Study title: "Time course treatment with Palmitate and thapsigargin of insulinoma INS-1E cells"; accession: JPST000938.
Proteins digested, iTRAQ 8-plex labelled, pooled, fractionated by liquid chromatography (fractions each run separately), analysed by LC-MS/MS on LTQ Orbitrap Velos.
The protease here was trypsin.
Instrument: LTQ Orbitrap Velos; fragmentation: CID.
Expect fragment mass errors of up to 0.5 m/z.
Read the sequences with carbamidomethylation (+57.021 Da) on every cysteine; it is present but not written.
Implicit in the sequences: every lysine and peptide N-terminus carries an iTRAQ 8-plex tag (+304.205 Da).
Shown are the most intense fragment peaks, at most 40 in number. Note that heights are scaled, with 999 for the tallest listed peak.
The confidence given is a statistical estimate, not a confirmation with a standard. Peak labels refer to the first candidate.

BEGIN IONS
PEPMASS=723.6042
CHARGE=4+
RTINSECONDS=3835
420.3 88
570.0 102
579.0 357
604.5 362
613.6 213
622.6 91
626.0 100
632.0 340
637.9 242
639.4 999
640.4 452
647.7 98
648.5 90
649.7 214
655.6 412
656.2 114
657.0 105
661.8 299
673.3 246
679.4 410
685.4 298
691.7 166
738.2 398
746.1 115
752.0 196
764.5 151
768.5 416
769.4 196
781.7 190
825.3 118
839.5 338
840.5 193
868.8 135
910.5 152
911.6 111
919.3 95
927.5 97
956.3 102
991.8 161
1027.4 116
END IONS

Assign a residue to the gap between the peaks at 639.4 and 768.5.
Gap 129.1: glutamate (E), residue mass 129.0.

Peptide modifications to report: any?
No, there is none to report.

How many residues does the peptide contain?
Number of residues: 25.

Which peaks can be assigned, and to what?
420.3 (y7(2+)); 579.0 (b8(2+)); 639.4 (y5); 640.4 (y5 iso1); 738.2 (y14(2+)); 764.5 (b5); 768.5 (y6); 769.4 (y6 iso1); 781.7 (y15(2+)); 825.3 (y16(2+)); 839.5 (y7); 840.5 (y7 iso1); 868.8 (y17(2+)); 910.5 (y8); 911.6 (y8 iso1); 919.3 (y18(2+)); 927.5 (b6); 956.3 (b16(2+)); 991.8 (b17(2+))

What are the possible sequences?
1. ESTAAYQTSSSPPIDAAAAEPYGFR | 99%

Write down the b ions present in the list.
b5, b6, b8, b16 and b17.

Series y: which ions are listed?
y5, y6, y7, y8, y14, y15, y16, y17 and y18.

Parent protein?
Microtubule-associated protein 1B (Map1b, P15205, Rattus norvegicus), residues 1802 to 1826.